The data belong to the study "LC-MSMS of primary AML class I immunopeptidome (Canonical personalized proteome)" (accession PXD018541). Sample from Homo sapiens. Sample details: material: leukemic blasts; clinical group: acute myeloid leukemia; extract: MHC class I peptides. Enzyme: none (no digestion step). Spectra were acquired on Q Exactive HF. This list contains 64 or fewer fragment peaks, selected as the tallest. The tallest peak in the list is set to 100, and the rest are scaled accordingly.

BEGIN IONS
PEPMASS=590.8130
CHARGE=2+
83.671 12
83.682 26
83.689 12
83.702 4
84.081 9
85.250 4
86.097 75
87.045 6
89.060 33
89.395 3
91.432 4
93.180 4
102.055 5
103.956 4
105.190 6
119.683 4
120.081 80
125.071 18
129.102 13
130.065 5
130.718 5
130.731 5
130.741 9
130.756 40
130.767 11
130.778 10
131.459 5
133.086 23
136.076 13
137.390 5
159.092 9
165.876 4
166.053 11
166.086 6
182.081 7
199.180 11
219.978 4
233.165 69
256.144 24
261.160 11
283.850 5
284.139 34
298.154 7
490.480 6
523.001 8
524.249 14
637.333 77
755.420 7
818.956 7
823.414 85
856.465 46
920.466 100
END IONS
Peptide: FLPWIRTTM(ox) [firm, 99%]
PTMs: oxidation on M9
Chemical formula: C56H85N13O13S
Calculated mass: 1179.6111 Da
Mass error: +0.3 ppm
Explained intensity: 64%
Taxon: Homo sapiens
Neutral mass: 1179.611 Da
Stretches of unproven order: F1-L2, R6-T8
Annotated peaks: {"166.05": "y1", "524.25": "y4", "637.33": "y5", "823.41": "y6", "920.47": "y7", "261.16": "b2", "102.06": "y1-CH4SO", "856.47": "y7-CH4SO", "233.17": "a2", "256.14": "int PW-CO", "284.14": "int PW", "755.42": "int PWIRTT", "86.10": "Imm-L/I", "120.08": "Imm-F", "159.09": "Imm-W"}